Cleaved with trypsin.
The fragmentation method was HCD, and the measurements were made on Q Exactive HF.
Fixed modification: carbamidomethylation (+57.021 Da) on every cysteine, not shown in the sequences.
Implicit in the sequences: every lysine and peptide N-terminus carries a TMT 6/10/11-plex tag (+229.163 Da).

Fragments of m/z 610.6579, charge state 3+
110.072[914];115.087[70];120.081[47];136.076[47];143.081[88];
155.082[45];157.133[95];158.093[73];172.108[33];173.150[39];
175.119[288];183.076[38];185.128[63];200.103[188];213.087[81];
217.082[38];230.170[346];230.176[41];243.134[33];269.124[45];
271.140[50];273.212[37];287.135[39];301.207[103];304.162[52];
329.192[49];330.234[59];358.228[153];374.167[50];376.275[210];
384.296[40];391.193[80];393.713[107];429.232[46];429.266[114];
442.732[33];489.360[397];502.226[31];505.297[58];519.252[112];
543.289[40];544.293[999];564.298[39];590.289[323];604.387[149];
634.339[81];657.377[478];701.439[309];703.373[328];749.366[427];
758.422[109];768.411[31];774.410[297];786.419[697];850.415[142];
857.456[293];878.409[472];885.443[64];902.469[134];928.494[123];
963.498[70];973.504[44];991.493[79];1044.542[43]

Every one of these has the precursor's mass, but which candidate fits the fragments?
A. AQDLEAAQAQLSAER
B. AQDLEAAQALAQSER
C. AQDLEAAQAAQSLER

B; AQDLEAAQALAQSER. b and y ions matched to peaks: 14 for A, 17 for B and 14 for C.

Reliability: 0.99
Annotation: 115.087 -> int. AA-CO, 143.081 -> int. AA, 157.133 -> int. AL-CO, 158.093 -> y1-NH3, 172.108 -> int. AQ-CO, 175.119 -> y1, 185.128 -> int. AL, 200.103 -> int. AQ, 217.082 -> int. SE, 230.170 -> tag ion, 243.134 -> int. LE, 271.140 -> int. AAQ, 273.212 -> a1, 287.135 -> y2-NH3, 301.207 -> b1, 304.162 -> y2, 374.167 -> y3-NH3, 391.193 -> y3, 429.266 -> b2, 442.732 -> y8-H2O 2+, 502.226 -> y4-NH3, 519.252 -> y4, 544.293 -> b3, 590.289 -> y5, 657.377 -> b4, 703.373 -> y6, 758.422 -> a5, 768.411 -> b5-H2O, 774.410 -> y7, 786.419 -> b5, 857.456 -> b6, 885.443 -> y8-NH3, 902.469 -> y8, 928.494 -> b7, 973.504 -> y9, 1044.542 -> y10
Likely interfering peptide: QFEDELHPDLK, 3+, precursor 610.33. Ions: 376.275 -> y1, 489.360 -> y2, 505.297 -> b2, 604.387 -> y3, 634.339 -> b3, 701.439 -> y4, 749.366 -> b4, 878.409 -> b5, 991.493 -> b6